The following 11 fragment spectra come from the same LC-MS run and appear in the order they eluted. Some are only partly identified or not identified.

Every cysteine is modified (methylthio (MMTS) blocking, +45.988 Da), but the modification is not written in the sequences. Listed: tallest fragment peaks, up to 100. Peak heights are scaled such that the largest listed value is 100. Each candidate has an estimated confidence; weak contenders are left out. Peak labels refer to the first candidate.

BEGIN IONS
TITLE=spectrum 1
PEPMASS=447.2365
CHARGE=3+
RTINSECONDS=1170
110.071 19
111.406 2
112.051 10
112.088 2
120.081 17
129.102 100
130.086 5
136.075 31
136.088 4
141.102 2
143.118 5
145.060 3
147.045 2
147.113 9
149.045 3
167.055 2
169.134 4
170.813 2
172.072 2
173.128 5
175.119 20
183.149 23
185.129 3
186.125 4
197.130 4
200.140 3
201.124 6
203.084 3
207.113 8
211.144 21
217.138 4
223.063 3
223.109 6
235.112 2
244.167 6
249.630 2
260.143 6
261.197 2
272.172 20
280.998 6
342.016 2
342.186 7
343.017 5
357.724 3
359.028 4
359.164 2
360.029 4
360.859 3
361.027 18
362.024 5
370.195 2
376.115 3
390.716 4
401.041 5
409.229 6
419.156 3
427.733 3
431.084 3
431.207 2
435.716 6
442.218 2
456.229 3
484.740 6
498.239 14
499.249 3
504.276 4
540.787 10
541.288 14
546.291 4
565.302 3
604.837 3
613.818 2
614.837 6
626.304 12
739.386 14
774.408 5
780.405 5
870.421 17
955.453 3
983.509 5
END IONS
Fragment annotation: imm H = 110.071; imm R-NH3 = 112.088; y1 = 175.119; b2 = 260.143; PLM internal = 342.186; y9 3+ = 360.859; y6 2+ = 370.195; y7 2+ = 435.716; y4 = 498.239; y9 2+ = 540.787; y10 2+ = 604.837; y5 = 626.304; y6 = 739.386; y7 = 870.421; y8 = 983.509
Top candidate: MKPLMLQGHQ[Deamidated]R
ID confidence: 95%
Other contenders: none
Share of listed intensity explained: 23%; Bonds covered: 8 of 10

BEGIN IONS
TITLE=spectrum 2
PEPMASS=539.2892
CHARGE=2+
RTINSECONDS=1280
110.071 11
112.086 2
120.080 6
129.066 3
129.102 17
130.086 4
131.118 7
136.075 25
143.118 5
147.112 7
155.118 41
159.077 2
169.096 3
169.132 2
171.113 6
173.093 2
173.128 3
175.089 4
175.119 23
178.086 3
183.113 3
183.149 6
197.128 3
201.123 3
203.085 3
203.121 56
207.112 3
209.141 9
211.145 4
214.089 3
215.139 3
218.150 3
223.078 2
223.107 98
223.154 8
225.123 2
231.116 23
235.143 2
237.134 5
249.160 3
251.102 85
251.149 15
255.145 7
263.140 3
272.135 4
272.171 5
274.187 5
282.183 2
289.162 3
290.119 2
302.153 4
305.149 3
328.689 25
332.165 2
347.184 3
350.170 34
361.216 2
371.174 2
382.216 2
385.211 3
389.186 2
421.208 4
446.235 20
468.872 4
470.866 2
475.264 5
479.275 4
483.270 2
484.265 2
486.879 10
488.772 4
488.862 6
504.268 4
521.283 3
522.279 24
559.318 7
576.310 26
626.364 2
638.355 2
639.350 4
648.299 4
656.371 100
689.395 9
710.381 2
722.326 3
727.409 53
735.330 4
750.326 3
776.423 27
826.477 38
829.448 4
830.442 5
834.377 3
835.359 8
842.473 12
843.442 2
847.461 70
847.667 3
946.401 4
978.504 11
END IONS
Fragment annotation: imm R-NH3 = 112.086; y1 = 175.119; a2 = 203.121; b2 = 231.116; y2 = 274.187; MAS internal = 290.119; b3 = 302.153; y3 = 361.216; b4-H2O = 371.174; b4 = 389.186; y4 = 475.264; y5 = 576.310; y6 = 689.395; y7 = 776.423; y8-H2O = 829.448; y8-NH3 = 830.442; y8 = 847.461; y9 = 978.504
Top candidate: VMASITNSVR
ID confidence: 99%
Other contenders: none
Share of listed intensity explained: 24%; Bonds covered: 9 of 9

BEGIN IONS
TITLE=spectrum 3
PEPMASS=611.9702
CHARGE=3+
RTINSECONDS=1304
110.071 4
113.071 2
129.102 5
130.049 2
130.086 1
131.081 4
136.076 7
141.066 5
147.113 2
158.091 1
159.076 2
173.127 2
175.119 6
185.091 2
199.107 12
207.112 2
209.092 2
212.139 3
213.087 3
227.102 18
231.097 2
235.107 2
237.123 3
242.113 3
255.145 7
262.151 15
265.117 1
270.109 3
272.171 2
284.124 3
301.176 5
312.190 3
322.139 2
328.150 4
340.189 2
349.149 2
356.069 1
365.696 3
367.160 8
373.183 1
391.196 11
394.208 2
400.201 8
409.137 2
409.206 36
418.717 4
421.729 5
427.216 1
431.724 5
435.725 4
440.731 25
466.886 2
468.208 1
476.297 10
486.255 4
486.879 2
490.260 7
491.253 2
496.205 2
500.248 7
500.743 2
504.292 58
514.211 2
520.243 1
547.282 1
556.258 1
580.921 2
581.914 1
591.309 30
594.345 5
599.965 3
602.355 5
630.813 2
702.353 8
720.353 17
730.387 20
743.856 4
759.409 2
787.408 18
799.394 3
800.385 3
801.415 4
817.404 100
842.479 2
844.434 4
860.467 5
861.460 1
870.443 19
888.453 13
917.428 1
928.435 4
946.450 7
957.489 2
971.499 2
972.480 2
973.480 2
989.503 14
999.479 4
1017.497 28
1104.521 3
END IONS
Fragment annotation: no assignments
Top candidate: no peptide assigned

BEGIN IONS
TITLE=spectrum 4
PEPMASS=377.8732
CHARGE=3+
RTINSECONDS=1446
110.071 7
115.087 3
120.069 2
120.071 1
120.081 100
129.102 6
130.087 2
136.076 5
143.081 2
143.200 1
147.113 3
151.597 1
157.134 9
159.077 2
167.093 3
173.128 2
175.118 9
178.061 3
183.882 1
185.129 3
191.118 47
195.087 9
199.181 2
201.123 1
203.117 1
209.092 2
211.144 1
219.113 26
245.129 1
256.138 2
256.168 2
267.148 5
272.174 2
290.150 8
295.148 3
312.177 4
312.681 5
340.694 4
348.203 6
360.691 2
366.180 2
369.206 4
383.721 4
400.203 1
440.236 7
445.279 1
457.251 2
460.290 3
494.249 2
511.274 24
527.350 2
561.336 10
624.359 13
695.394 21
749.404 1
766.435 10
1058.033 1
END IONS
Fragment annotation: no assignments
Top candidate: unassigned

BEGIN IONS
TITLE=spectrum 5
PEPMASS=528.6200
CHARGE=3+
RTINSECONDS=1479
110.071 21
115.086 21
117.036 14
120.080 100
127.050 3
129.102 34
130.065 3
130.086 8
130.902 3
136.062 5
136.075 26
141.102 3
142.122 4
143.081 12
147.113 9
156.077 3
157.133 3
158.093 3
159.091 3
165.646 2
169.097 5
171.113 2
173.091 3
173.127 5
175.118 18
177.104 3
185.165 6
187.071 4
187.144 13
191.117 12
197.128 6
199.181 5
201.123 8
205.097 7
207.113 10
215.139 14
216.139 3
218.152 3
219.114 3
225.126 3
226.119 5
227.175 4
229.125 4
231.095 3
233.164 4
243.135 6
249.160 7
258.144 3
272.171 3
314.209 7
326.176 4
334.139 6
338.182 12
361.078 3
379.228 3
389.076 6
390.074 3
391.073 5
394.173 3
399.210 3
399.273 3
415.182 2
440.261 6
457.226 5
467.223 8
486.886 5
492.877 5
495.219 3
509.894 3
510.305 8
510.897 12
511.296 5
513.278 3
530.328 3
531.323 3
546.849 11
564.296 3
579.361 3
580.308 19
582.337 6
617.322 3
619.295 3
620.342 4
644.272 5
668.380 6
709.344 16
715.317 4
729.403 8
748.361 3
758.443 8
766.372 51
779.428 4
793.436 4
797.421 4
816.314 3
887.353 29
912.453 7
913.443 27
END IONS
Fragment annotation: imm H = 110.071; y1-NH3 = 158.093; y1 = 175.118; a2 = 187.144; b2-H2O = 197.128; b2 = 215.139; b2 13C = 216.139; y2-NH3 = 229.125; b3-H2O = 326.176; y7 2+ = 399.210; y9 2+ = 513.278; y5 = 531.323; y11 2+ = 620.342; y6 = 668.380; y7-H2O = 779.428; y7 = 797.421; y8 = 912.453
Top candidate: ITELTIDEHLTAAR selected as M+1
ID confidence: 90%
Other contenders: none
Share of listed intensity explained: 15%; Bonds covered: 8 of 13

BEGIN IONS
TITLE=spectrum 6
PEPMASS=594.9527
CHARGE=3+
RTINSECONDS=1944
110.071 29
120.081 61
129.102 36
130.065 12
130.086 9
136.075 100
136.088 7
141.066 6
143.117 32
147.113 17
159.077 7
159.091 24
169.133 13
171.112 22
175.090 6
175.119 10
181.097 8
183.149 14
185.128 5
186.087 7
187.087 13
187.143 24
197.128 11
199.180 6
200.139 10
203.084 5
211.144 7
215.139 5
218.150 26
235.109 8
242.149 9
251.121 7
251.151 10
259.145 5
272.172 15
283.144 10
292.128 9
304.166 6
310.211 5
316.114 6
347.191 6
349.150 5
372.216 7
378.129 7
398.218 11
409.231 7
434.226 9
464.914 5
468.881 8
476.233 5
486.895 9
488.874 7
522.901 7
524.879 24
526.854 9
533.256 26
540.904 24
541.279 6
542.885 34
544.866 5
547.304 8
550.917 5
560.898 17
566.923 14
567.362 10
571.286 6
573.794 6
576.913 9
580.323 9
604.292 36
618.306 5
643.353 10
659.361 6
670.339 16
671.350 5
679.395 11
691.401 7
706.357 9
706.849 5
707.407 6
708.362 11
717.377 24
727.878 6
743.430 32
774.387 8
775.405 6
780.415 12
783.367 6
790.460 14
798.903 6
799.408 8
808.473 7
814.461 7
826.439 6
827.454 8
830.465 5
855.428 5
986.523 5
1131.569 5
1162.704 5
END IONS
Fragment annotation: imm F = 120.081; y1-H2O = 129.102; y1-NH3 = 130.086; a2 = 143.117; y1 = 147.113; b2 = 171.112; y2-H2O = 200.139; y2 = 218.150; b3 = 242.149; GEE internal = 316.114; y3 = 347.191; y4 = 476.233; y5 = 533.256; y6 = 604.292; y7 = 717.377; y8 = 830.465; y11 = 1131.569
Top candidate: AVAFMMDDALLAGEEAK selected as M+1
ID confidence: 99%
Other contenders: none
Share of listed intensity explained: 27%; Bonds covered: 11 of 16

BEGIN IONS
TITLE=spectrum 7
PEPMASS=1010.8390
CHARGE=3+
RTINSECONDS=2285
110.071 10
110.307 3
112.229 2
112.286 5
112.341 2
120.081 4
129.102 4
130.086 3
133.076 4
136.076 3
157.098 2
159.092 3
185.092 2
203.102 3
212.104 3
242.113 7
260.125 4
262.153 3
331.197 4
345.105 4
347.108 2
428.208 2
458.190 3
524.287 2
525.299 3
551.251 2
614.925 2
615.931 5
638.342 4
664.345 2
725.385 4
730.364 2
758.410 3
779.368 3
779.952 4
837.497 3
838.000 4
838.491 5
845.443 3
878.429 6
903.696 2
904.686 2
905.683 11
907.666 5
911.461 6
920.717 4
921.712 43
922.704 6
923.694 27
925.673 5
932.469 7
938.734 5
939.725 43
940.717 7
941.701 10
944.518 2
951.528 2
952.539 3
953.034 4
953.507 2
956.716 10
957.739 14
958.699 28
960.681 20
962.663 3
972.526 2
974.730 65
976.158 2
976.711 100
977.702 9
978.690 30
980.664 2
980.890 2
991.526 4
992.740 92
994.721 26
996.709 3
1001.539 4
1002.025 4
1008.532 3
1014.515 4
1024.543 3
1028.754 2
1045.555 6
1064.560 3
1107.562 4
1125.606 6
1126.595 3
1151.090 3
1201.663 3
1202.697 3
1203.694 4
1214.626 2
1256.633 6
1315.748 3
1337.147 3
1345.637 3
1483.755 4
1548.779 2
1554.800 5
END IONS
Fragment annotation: y1-H2O = 129.102; y1-NH3 = 130.086; imm Y = 136.076; imm W = 159.092; b2-H2O = 185.092; b2 = 203.102; b3-H2O = 242.113; b3 = 260.125; b5-H2O = 428.208; y5 = 638.342; b8 = 730.364; y7 = 911.461; y18 2+ = 1014.515; y8 = 1024.543; y20 2+ = 1107.562; y9 = 1125.606; y21 2+ = 1151.090; y10 = 1256.633; b15-H2O = 1345.637; y12 = 1483.755; y13 = 1554.800
Top candidate: TTGVSGNLSSVGSDTLANLMTLW[Oxidation]AE[Methyl]GYKK
ID confidence: 40%
Other contenders: another sequence or form, 60%

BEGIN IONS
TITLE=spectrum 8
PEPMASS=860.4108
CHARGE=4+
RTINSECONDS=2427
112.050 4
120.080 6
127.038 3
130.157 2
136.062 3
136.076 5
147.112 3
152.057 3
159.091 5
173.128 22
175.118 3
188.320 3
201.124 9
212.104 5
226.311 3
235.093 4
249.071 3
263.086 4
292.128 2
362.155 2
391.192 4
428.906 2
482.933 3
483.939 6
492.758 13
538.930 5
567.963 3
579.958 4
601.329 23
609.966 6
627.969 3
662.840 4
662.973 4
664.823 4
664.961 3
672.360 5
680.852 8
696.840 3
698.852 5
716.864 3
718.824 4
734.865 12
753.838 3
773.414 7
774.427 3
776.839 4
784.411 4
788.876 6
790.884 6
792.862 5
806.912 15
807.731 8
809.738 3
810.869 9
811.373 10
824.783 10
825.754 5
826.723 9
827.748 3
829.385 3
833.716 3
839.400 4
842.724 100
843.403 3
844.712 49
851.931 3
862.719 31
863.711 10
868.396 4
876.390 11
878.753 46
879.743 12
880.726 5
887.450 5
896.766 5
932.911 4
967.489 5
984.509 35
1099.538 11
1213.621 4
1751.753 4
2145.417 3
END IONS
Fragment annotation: imm F = 120.080; a2 = 173.128; y1 = 175.118; b2 = 201.124; IVC internal = 362.155; y3 = 391.192; y9 2+ = 492.758; y5 = 601.329; y6 = 672.360; b13 2+ = 753.838; y7 = 773.414; b14 2+ = 810.869; b14 2+ 13C = 811.373; b15 2+ = 876.390; y8 = 887.450; y9-NH3 = 967.489; y9 = 984.509; y10 = 1099.538; b15 = 1751.753
Top candidate: TVEDNGMLRFEVDNMIVCLIDPNTAPLSER selected as M+1
ID confidence: 90%
Other contenders: none
Share of listed intensity explained: 27%; Bonds covered: 12 of 29

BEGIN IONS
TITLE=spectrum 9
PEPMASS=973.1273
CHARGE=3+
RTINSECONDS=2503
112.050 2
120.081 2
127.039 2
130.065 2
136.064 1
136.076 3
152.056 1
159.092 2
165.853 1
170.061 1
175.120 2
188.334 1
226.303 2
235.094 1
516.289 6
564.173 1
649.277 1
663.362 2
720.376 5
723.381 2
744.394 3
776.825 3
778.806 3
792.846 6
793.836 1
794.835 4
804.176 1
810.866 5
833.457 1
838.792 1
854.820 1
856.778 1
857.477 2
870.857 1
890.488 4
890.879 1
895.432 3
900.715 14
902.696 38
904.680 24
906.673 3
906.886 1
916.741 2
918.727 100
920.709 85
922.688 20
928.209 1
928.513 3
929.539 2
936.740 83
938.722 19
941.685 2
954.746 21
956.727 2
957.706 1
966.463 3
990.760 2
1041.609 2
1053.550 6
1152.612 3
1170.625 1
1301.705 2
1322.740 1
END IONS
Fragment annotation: imm F = 120.081; imm Y = 136.076; y1 = 175.120; a2 = 235.094; y4 = 516.289; b5 = 564.173; y5 = 663.362; y6 = 720.376; y7 = 833.457; y8 = 890.488; y9 = 1053.550; y10 = 1152.612; y12 = 1322.740
Top candidate: CLEDGIVETAAEADMGLVYGIGFPPFR selected as M+1
ID confidence: 90%
Other contenders: none
Share of listed intensity explained: 7%; Bonds covered: 10 of 26

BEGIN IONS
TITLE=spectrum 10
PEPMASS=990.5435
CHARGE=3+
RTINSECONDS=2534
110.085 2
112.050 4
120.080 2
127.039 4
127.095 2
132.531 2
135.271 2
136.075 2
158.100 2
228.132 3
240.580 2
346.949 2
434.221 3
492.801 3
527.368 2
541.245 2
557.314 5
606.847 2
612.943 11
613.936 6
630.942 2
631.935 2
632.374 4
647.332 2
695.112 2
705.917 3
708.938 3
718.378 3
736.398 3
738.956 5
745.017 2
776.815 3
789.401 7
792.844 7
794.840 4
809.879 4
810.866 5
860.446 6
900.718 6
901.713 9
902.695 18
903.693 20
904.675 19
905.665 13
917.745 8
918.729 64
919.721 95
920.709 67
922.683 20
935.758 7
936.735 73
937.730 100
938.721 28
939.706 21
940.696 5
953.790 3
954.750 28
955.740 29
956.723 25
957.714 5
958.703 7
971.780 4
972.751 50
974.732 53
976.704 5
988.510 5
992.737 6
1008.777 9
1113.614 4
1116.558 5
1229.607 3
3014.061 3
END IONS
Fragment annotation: y4 = 434.221; y6 = 647.332; y7 = 718.378; y8 = 789.401; y9 = 860.446; y10 = 988.510; y11 = 1116.558
Top candidate: VVPPNIPIPALAEVQMALQQAAANVTGEK
ID confidence: 85%
Other contenders: another sequence or form, 15%
Share of listed intensity explained: 3%; Bonds covered: 7 of 28

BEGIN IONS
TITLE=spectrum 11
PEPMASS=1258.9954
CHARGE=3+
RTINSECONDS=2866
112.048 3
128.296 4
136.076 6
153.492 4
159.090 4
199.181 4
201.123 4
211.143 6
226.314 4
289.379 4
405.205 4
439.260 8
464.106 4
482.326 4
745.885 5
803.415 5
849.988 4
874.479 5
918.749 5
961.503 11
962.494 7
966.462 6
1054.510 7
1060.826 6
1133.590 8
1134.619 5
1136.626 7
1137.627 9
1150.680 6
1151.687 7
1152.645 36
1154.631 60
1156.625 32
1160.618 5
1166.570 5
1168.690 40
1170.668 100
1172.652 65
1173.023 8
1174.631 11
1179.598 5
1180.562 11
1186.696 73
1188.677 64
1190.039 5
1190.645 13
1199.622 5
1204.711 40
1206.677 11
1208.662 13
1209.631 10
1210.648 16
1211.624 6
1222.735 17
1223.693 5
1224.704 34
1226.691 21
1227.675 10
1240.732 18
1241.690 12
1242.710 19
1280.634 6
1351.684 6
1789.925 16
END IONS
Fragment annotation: imm Y = 136.076; a2 = 199.181; y3 = 405.205; y7 = 803.415; y8 = 874.479; y9 = 961.503; b9 = 1054.510; y11 = 1133.590; y23-H2O 2+ = 1210.648; y12 = 1280.634; y13 = 1351.684; y17 = 1789.925
Top candidate: IIYTFTDEAPALATYSLLPIVEAFTASADIAVETR selected as M+2
ID confidence: 45%
Other contenders: another sequence or form, 55%

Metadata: Proteins were cut into peptides with trypsin. Instrument: Orbitrap Exploris 480 (fragmentation by HCD).